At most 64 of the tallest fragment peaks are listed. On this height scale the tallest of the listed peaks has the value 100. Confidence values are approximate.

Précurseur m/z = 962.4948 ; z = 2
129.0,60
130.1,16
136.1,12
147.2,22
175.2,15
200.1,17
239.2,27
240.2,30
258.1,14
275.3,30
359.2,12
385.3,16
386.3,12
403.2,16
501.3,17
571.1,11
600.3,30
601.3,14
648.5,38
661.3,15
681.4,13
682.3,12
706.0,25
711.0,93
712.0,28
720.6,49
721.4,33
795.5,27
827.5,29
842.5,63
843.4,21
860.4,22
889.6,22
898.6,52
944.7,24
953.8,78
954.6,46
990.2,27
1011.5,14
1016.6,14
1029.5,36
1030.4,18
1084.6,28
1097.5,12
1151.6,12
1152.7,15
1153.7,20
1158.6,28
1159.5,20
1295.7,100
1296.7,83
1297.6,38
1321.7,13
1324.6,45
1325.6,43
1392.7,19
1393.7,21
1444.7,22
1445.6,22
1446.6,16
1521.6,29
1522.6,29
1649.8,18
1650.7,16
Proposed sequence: AMRELLLSDEYAEQKK (secure)
Chemical formula: C83H138N22O28S
Calculated monoisotopic mass: 1922.9772 Da
Error: -1.1 ppm
Cleavages seen: 10 of 15
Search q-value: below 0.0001
Residues whose order the peaks leave open: A1-R3, E4-L5, S8-D9
Fragment ions:
129.0 → y1-H2O+
136.1 → immonium Y
147.2 → y1+
175.2 → a2+
258.1 → y2-NH3+
275.3 → y2+
359.2 → b3+
385.3 → y3-H2O+
403.2 → y3+
601.3 → b5+
661.3 → b11++
827.5 → b7+
889.6 → b15++
953.8 → parent-H2O++
1011.5 → b9-H2O+
1029.5 → b9+
1030.4 → b9+ isotope
1097.5 → y9+
1158.6 → b10+
1159.5 → b10+ isotope
1321.7 → b11+
1392.7 → b12+
1393.7 → b12+ isotope
1521.6 → b13+
1522.6 → b13+ isotope
1649.8 → b14+
1650.7 → b14+ isotope

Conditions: Digestion was done with trypsin. Recorded with HCD fragmentation (instrument: Orbitrap Fusion). Fragments were measured at unit resolution, so match them within 0.5 m/z.